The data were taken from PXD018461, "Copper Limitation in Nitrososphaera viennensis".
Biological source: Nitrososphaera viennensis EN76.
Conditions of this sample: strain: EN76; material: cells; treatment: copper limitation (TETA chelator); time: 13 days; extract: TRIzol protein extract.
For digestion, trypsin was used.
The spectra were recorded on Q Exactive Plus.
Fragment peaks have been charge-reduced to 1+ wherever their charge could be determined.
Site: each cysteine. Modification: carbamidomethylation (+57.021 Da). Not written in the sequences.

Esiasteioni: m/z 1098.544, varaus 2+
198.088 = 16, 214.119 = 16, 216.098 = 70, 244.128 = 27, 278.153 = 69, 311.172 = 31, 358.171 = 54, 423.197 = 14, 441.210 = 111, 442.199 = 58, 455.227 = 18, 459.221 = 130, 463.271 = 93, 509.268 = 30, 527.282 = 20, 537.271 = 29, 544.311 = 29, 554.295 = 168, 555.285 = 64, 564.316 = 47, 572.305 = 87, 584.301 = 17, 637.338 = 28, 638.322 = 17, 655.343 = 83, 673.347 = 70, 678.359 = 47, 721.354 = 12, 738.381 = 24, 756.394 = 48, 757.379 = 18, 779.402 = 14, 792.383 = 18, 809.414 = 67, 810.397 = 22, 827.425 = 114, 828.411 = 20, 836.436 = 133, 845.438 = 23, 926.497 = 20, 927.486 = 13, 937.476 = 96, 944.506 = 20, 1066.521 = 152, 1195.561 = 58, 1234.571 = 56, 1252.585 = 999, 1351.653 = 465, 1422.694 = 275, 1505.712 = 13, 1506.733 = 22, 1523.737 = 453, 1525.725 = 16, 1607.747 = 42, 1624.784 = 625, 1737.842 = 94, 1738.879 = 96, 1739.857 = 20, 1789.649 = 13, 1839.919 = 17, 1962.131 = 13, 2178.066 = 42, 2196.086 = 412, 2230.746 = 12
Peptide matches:
* SGVNTLTTAVGEETGTNTGKMK (prob. 0.99)
Elemental formula: C89H154N26O36S | From protein: Uncharacterized protein (NVIE_016740, A0A060HS03) | Organism: Nitrososphaera viennensis | Precursor neutral mass: 2195.073 Da
Peak annotations:
m/z 278.153: y_2
m/z 463.271: y_4
m/z 564.316: y_5
m/z 678.359: y_6
m/z 779.402: y_7
m/z 836.436: y_8
m/z 937.476: y_9
m/z 1066.521: y_10
m/z 1195.561: y_11
m/z 1252.585: y_12
m/z 1351.653: y_13
m/z 1422.694: y_14
m/z 1523.737: y_15
m/z 1624.784: y_16
m/z 244.128: b_3
m/z 358.171: b_4
m/z 459.221: b_5
m/z 572.305: b_6
m/z 673.347: b_7
m/z 845.438: b_9
m/z 944.506: b_10
m/z 1234.571: y_12-H2O
m/z 1505.712: y_15-H2O
m/z 1607.747: y_16-NH3
m/z 441.210: b_5-H2O
m/z 442.199: b_5-NH3
m/z 554.295: b_6-H2O
m/z 655.343: b_7-H2O
m/z 756.394: b_8-H2O
m/z 757.379: b_8-NH3
m/z 827.425: b_9-H2O
m/z 828.411: b_9-NH3
m/z 926.497: b_10-H2O
m/z 927.486: b_10-NH3
m/z 544.311: a_6
m/z 2196.086: precursor
m/z 198.088: int. NT-H2O
m/z 214.119: int. VN
m/z 216.098: int. NT